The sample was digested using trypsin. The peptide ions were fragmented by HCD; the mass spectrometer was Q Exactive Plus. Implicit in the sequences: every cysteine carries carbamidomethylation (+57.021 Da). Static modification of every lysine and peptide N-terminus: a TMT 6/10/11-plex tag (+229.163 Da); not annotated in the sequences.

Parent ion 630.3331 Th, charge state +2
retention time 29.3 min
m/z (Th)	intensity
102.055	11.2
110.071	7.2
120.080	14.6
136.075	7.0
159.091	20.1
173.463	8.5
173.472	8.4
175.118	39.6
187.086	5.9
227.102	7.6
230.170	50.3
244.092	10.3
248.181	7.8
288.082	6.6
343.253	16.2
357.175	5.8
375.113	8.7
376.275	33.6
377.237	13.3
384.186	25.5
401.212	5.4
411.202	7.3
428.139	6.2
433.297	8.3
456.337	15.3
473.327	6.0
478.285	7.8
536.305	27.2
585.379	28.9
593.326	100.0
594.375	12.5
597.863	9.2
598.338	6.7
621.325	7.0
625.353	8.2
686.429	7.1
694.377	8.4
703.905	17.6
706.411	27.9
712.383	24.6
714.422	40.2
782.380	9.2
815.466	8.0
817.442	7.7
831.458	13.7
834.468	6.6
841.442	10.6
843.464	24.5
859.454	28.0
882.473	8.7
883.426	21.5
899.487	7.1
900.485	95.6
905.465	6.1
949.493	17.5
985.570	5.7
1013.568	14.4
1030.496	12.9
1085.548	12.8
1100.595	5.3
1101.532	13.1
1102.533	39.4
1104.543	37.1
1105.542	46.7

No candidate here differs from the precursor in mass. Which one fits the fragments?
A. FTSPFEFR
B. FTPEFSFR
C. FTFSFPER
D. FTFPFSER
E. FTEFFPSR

Choice C (FTFSFPER).

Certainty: very strong, 99%
Fragment ions: 102.055 E immonium; 120.080 F immonium; 175.118 y1; 230.170 cleaved tag; 377.237 b1; 384.186 y3-NH3; 401.212 y3; 478.285 b2; 621.325 prec-H2O 2+; 625.353 b3; 694.377 b4-H2O; 712.383 b4; 782.380 y6; 831.458 a5; 841.442 b5-H2O; 859.454 b5; 883.426 y7; 1085.548 b7